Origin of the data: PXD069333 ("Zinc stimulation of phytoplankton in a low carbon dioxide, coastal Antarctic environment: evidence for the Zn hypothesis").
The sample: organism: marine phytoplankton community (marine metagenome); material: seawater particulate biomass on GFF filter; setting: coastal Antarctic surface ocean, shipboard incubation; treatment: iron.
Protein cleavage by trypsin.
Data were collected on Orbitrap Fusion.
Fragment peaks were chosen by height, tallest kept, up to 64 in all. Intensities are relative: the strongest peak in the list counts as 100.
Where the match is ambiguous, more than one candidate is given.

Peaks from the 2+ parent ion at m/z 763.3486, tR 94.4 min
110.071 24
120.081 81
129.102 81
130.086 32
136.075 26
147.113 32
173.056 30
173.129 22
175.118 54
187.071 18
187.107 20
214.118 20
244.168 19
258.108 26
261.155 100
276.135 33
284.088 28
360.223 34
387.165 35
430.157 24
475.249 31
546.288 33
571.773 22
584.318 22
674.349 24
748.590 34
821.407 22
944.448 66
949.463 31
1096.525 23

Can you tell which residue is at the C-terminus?
K, lysine.

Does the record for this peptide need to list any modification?
No modification to report.

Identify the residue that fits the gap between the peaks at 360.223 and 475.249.
The residue matching the gap of 115.026 is aspartate (D), residue mass 115.027.

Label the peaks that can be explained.
147.113 (y1), 261.155 (y2), 360.223 (y3), 475.249 (y4), 546.288 (y5), 674.349 (y6), 821.407 (y7), 949.463 (y8), 1096.525 (y9), 173.056 (b2), 430.157 (b4), 129.102 (y1-H2O), 130.086 (y1-NH3), 284.088 (b3-H2O), 187.071 (int(GE)), 214.118 (int(VN)), 258.108 (int(EQ)), 276.135 (int(QF)), 120.081 (immonium F)

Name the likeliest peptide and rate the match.
DGEQFQFQADVNK, 99%

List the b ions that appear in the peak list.
b2 and b4.

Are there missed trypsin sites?
There are none.

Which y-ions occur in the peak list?
y1, y2, y3, y4, y5, y6, y7, y8 and y9.